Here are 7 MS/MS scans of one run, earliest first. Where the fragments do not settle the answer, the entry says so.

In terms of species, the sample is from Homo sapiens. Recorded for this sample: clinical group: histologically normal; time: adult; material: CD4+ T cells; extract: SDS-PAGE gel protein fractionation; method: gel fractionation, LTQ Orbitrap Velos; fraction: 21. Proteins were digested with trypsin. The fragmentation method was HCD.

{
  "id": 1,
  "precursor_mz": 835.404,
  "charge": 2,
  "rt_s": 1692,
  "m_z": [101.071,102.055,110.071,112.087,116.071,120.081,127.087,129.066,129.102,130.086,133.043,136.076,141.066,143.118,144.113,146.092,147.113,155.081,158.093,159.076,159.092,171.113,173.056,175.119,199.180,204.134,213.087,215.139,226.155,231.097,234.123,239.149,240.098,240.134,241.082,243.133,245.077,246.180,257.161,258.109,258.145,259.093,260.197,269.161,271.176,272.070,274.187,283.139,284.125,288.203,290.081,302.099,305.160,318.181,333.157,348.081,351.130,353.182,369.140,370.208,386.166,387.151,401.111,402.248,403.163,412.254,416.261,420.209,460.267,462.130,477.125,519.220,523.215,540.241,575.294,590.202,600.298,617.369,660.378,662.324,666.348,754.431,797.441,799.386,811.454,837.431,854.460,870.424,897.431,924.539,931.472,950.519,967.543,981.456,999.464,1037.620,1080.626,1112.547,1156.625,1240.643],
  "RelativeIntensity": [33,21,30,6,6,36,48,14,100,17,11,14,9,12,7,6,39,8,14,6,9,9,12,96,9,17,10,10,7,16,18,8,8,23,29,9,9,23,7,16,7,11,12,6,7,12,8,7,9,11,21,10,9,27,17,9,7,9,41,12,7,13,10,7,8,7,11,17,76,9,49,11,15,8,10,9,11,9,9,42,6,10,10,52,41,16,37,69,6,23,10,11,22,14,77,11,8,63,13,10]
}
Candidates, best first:
  [Carbamyl]-EEQKLEAHSDWVR | 90%
  EEQK[Carbamyl]LEAHSDWVR | 10%
Localization is not certain.
Intensity explained: 35%; Protein: Protein SEC13 homolog (SEC13, P55735)
Labelled peaks (best match):
| m/z | ion |
|---|---|
| 175.12 | y1 |
| 999.46 | y8 |
| 460.27 | y3 |
| 870.42 | y7 |
| 1112.55 | y9 |
| 799.39 | y6 |
| 662.32 | y5 |
| 101.07 | Imm-Q |
| 110.07 | Imm-H |
| 102.06 | Imm-E |
| 158.09 | y1-NH3 |
| 981.46 | y8-H2O |
| 173.06 | b1 |
| 1240.64 | y10 |
| 302.10 | b2 |
| 575.29 | y4 |
| 159.09 | Imm-W |
| 274.19 | y2 |
| 540.24 | b4-H2O |
| 257.16 | y2-NH3 |
| 112.09 | Imm-R-NH3 |

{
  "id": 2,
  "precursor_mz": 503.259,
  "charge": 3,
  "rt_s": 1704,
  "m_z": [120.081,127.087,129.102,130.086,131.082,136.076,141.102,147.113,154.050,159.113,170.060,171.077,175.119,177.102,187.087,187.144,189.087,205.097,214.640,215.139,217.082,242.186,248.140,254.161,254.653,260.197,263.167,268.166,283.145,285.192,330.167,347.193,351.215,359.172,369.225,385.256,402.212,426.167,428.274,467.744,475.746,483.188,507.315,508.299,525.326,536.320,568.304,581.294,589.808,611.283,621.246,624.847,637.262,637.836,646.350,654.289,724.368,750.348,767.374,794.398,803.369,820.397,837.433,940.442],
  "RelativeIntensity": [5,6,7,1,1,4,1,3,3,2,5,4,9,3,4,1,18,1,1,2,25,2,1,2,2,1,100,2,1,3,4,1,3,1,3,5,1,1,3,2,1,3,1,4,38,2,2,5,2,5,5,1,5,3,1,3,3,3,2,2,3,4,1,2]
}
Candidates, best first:
  [Carbamyl]-SEIKGFYDPPRR | 95%
  SEIK[Carbamyl]GFYDPPRR | 5%
Localization is not certain.
Intensity explained: 54%; Protein: Heterogeneous nuclear ribonucleoprotein H3 (HNRNPH3, P31942)
Labelled peaks (best match):
| m/z | ion |
|---|---|
| 263.17 | y4²⁺ |
| 525.33 | y4 |
| 175.12 | y1 |
| 120.08 | Imm-F |
| 136.08 | Imm-Y |
| 508.30 | y4-NH3 |
| 428.27 | y3 |
| 351.22 | int PPR |
| 483.19 | int GFYD |
| 177.10 | int GF-CO |
| 254.65 | y4-NH3²⁺ |
| 568.30 | y9²⁺ |
| 242.19 | int IK |
| 254.16 | int PR |
| 214.64 | y3²⁺ |
| 426.17 | int FYD |
| 624.85 | y10²⁺ |
| 402.21 | y6²⁺ |
| 507.32 | y4-H2O |
| 475.75 | y7²⁺ |
| 205.10 | int GF |

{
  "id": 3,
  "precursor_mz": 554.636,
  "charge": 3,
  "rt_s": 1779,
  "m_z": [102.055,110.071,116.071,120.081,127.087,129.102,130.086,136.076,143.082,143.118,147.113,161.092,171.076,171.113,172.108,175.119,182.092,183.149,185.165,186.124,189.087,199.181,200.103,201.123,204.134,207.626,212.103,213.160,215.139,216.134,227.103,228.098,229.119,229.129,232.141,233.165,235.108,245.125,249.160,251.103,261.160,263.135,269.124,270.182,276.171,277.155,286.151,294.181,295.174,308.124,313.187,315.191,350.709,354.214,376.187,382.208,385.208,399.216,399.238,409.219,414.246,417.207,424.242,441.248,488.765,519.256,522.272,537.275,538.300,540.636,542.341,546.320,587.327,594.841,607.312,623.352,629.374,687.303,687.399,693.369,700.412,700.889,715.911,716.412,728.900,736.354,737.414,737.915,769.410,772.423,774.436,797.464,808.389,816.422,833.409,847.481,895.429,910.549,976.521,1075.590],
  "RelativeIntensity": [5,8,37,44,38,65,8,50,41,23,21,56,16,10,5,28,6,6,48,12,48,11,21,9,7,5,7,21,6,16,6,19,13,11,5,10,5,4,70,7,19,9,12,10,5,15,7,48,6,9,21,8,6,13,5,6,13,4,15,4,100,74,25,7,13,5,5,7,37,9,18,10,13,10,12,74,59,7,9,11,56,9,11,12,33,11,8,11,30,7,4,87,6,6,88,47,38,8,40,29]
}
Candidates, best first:
  [Carbamyl]-STGKGIVEFASKPAAR | 75%
  STGK[Carbamyl]GIVEFASKPAAR | 25%
Localization is not certain.
Protein: Splicing factor, proline- and glutamine-rich (SFPQ, P23246)
Labelled peaks (best match):
| m/z | ion |
|---|---|
| 414.25 | y4 |
| 417.21 | b4 |
| 623.35 | y12²⁺ |
| 629.37 | y6 |
| 700.41 | y7 |
| 847.48 | y8 |
| 120.08 | Imm-F |
| 976.52 | y9 |
| 538.30 | y10²⁺ |
| 1075.59 | y10 |
| 175.12 | y1 |
| 424.24 | y8²⁺ |
| 313.19 | int SKP |
| 200.10 | b4-H2O²⁺ |
| 542.34 | y5 |
| 488.77 | y9²⁺ |
| 716.41 | y14²⁺+i |
| 715.91 | y14²⁺ |
| 229.13 | y2-NH3 |
| 594.84 | y11²⁺ |
| 270.18 | int GIV |
| 687.40 | y13²⁺ |
| 315.19 | y6²⁺ |
| 295.17 | int SKP-H2O |
| 350.71 | y7²⁺ |
| 207.63 | y4²⁺ |
| 376.19 | int VEF |
| 102.06 | Imm-E |
| 399.22 | b8-H2O²⁺ |

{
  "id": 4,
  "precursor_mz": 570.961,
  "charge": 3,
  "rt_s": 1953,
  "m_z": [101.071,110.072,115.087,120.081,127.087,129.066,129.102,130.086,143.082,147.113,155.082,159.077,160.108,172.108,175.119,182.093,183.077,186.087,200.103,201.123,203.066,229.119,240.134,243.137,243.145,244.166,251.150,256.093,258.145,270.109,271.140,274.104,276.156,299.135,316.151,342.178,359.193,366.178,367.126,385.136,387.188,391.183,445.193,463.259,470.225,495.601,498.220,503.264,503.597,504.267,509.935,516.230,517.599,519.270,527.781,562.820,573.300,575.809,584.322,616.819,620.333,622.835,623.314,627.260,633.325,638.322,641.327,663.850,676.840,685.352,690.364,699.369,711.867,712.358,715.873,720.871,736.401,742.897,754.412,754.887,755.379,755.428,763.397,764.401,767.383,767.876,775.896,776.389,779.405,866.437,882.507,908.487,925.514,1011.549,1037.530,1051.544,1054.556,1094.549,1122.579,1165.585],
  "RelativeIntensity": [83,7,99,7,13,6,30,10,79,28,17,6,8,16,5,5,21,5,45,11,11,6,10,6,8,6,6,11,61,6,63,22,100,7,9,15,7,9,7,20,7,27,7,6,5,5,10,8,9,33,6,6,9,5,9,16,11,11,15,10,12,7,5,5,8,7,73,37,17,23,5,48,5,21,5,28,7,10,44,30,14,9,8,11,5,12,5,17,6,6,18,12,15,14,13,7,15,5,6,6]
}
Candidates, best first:
  [Carbamyl]-AAQASDLEKIHLDEK | 50%
  AAQASDLEK[Carbamyl]IHLDEK | 50%
Localization is not certain.
Protein: Transaldolase (TALDO1, P37837)
Labelled peaks (best match):
| m/z | ion |
|---|---|
| 276.16 | y2 |
| 101.07 | Imm-Q |
| 641.33 | y5 |
| 271.14 | int AQA |
| 258.15 | y2-H2O |
| 699.37 | y12²⁺ |
| 754.41 | y6 |
| 663.85 | y11²⁺ |
| 504.27 | y4 |
| 754.89 | y13-NH3²⁺ |
| 129.10 | y1-H2O |
| 147.11 | y1 |
| 391.18 | y3 |
| 274.10 | int ASD |
| 882.51 | y7 |
| 562.82 | y9²⁺ |
| 1011.55 | y8 |
| 620.33 | y10²⁺ |
| 256.09 | int ASD-H2O |
| 130.09 | y1-NH3 |
| 316.15 | int SDL |
| 366.18 | int HLD |
| 763.40 | y13²⁺ |
| 736.40 | y6-H2O |
| 445.19 | int SDLE |
| 387.19 | int ASDL |
| 110.07 | Imm-H |
| 186.09 | b2 |
| 623.31 | y5-H2O |
| 690.36 | y12-H2O²⁺ |

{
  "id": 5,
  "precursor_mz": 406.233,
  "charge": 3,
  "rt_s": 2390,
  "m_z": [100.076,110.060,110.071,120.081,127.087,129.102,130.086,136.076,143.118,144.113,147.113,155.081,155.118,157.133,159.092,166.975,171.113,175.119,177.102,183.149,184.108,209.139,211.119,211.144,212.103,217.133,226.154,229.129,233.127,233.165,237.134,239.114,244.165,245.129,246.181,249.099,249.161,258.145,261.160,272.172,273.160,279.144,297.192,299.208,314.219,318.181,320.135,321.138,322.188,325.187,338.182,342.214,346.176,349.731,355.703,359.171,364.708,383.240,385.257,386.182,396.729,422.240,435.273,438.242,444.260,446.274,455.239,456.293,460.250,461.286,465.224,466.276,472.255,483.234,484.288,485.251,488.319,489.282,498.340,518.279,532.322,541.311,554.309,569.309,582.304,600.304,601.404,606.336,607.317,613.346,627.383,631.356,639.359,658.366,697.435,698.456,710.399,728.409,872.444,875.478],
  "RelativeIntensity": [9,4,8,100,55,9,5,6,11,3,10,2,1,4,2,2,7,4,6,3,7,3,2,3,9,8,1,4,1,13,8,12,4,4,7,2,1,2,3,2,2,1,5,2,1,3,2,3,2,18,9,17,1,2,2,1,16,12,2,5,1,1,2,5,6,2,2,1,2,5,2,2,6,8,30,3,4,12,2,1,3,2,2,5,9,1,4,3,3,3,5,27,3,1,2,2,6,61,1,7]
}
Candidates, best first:
  [Carbamyl]-KGLFPFTHVK | 99%
Intensity explained: 71%; Protein: Crk-like protein (CRKL, P46109)
Labelled peaks:
| m/z | ion |
|---|---|
| 120.08 | Imm-F |
| 728.41 | y6 |
| 484.29 | y4 |
| 631.36 | y5 |
| 325.19 | b3-NH3 |
| 342.21 | b3 |
| 364.71 | y6²⁺ |
| 233.17 | int LF-CO |
| 383.24 | y3 |
| 489.28 | b4 |
| 239.11 | int TH |
| 143.12 | int GL-CO |
| 147.11 | y1 |
| 338.18 | int THV |
| 129.10 | y1-H2O |
| 582.30 | int PFTHV |
| 212.10 | b2-NH3 |
| 483.23 | int PFTH |
| 217.13 | int FP-CO |
| 110.07 | Imm-H |
| 237.13 | int HV |
| 246.18 | y2 |
| 875.48 | y7 |
| 171.11 | int GL |
| 472.26 | b4-NH3 |
| 710.40 | y6-H2O |
| 438.24 | y7²⁺ |
| 569.31 | b5-NH3 |
| 130.09 | y1-NH3 |
| 386.18 | int FTH |
| 461.29 | a4 |
| 245.13 | int FP |
| 229.13 | b2 |
| 261.16 | int LF |
| 485.25 | int FTHV |
| 144.11 | a1 |
| 318.18 | int GLF |
| 209.14 | int HV-CO |
| 613.35 | y5-H2O |
| 355.70 | y6-H2O²⁺ |
| 466.28 | y4-H2O |
| 211.12 | b2-H2O |
| 314.22 | a3 |
| 346.18 | int PFT |

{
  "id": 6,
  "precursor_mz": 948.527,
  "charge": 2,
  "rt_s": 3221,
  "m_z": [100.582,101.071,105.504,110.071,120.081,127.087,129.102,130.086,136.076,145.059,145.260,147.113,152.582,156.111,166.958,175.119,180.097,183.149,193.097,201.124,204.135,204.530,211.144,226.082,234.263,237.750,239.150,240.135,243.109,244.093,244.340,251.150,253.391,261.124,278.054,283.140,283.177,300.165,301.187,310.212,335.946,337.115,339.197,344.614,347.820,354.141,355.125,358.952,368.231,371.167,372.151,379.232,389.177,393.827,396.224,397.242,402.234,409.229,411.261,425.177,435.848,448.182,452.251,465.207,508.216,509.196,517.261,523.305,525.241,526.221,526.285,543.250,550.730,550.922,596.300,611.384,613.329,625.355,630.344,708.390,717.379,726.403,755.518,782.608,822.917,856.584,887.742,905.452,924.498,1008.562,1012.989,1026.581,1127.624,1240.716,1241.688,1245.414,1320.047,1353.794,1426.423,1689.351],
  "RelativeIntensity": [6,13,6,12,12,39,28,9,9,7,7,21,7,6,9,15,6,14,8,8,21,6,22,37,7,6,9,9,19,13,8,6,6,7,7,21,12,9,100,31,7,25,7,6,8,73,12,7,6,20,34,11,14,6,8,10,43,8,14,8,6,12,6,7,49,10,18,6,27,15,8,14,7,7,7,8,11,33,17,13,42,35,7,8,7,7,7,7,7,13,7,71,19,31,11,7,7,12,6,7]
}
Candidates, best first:
  ENQK[Carbamyl]ILTPLVSLDTPGK | 99%
Intensity explained: 56%; Protein: Glyoxalase domain-containing protein 4 (GLOD4, Q9HC38)
Labelled peaks:
| m/z | ion |
|---|---|
| 301.19 | y3 |
| 354.14 | b3-H2O |
| 1026.58 | y10 |
| 402.23 | y4 |
| 717.38 | y7 |
| 226.08 | b2-H2O |
| 372.15 | b3 |
| 625.36 | int PLVSLD |
| 1240.72 | y12 |
| 310.21 | int PLV |
| 129.10 | y1-H2O |
| 525.24 | b4-H2O |
| 211.14 | int PL |
| 147.11 | y1 |
| 204.14 | y2 |
| 243.11 | int NQ |
| 1127.62 | y11 |
| 517.26 | y5 |
| 630.34 | y6 |
| 526.22 | b4-NH3 |
| 183.15 | int PL-CO |
| 543.25 | b4 |
| 411.26 | int TPLV |
| 101.07 | Imm-Q |
| 244.09 | b2 |
| 1008.56 | y10-H2O |
| 283.18 | y3-H2O |
| 1353.79 | y13 |
| 355.13 | b3-NH3 |
| 397.24 | int PLVS |
| 300.17 | int QK[Carbamyl] |
| 130.09 | y1-NH3 |
| 201.12 | int SL |

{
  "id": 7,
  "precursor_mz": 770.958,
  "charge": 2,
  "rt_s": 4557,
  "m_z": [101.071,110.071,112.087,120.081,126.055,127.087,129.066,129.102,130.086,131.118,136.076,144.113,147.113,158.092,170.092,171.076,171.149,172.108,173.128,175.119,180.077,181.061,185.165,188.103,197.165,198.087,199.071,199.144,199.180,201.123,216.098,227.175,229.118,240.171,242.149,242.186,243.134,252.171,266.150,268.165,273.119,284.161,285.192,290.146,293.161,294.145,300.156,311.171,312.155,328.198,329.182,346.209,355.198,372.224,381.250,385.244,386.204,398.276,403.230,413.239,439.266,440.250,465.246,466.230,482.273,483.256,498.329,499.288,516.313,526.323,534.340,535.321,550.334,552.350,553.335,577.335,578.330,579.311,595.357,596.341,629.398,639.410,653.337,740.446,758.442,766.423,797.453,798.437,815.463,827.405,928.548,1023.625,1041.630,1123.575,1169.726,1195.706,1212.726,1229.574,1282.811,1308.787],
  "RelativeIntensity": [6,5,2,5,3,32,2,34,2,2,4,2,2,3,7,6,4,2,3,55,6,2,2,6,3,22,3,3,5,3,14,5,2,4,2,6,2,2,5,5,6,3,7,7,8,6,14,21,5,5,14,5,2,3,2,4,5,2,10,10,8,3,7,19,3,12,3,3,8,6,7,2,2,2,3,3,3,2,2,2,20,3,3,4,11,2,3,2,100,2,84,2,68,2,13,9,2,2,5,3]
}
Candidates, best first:
  QSLK[Carbamyl]LLGELILDR | 99%
Intensity explained: 66%
Labelled peaks:
| m/z | ion |
|---|---|
| 815.46 | y7 |
| 928.55 | y8 |
| 1041.63 | y9 |
| 175.12 | y1 |
| 198.09 | b2-H2O |
| 311.17 | b3-H2O |
| 629.40 | y5 |
| 216.10 | b2 |
| 329.18 | b3 |
| 300.16 | int LGE |
| 483.26 | b4-NH3 |
| 758.44 | y6 |
| 413.24 | int LLGE |
| 403.23 | y3 |
| 1195.71 | y10-NH3 |
| 516.31 | y4 |
| 290.15 | y2 |
| 285.19 | int LK[Carbamyl] |
| 188.10 | a2 |
| 101.07 | a1 |
| 273.12 | y2-NH3 |
| 227.18 | int LL |
| 386.20 | y3-NH3 |
| 199.18 | int LL-CO |
| 312.16 | b3-NH3 |
| 199.07 | b2-NH3 |
| 201.12 | int SL |
| 482.27 | b4-H2O |
| 158.09 | y1-NH3 |
| 173.13 | int SL-CO |
| 372.22 | int SLK[Carbamyl] |
| 1308.79 | y11-NH3 |
| 797.45 | y7-H2O |
| 499.29 | y4-NH3 |
| 1212.73 | y10 |
| 112.09 | Imm-R-NH3 |
| 398.28 | int LK[Carbamyl]L |
| 596.34 | b5-NH3 |
| 243.13 | int EL |
| 595.36 | b5-H2O |
| 229.12 | int LD |
| 1023.63 | y9-H2O |
| 798.44 | y7-NH3 |